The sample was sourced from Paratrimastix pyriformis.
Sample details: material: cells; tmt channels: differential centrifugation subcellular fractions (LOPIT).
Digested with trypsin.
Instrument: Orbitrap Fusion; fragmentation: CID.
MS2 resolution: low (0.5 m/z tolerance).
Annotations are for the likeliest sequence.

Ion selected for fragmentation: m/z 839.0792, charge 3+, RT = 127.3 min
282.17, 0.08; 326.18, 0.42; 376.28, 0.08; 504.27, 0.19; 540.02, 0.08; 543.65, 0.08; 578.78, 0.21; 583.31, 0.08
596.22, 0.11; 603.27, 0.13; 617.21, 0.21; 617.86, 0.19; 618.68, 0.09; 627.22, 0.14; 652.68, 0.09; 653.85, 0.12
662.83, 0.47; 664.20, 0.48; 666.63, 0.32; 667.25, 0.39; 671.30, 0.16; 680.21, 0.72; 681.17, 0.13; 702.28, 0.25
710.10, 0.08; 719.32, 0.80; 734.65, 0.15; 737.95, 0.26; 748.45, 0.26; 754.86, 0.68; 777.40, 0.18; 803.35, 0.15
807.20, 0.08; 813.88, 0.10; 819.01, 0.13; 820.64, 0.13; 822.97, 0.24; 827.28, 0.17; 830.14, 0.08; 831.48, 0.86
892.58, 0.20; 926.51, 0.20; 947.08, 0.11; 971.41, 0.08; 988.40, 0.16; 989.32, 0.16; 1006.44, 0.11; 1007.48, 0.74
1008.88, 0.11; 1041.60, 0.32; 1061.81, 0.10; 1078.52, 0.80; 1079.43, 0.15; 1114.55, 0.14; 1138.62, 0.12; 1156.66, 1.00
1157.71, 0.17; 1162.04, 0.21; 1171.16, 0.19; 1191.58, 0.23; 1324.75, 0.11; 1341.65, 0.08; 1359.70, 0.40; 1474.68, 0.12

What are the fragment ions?
y4 504.27, y9^2 540.02, y10^2 596.22, b10^2 627.22, b11-18^2 653.85, b11^2 662.83, y5 664.20, y12^2 680.21, b5 702.28, b12^2 719.32, y13^2 737.95, b13^2 754.86, y6 777.40, b14-18^2 or a6 803.35, b6 831.48, y7 892.58, b16^2 926.51, b17^2 or y18-18^2 1006.44, y8 1007.48, b8 1041.60, y9 1078.52, y9 13C 1079.43, b19^2 1114.55, b9-18 1138.62, b9 1156.66, b9 13C 1157.71, b20-18^2 1162.04, b20^2 1171.16, y10 1191.58, b11 1324.75, y12-18 1341.65, y12 1359.70, y13 1474.68

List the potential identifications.
[+229.1629]-ANASEEPLDPALADDLC[+57.0215]DTLR
Confidence: 99%
Other possibilities: none

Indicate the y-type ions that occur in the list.
y4, y5, y6, y7, y8, y9, y10, y12 and y13.

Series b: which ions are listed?
b5, b6, b8, b9, b10, b11, b12, b13, b16, b19 and b20.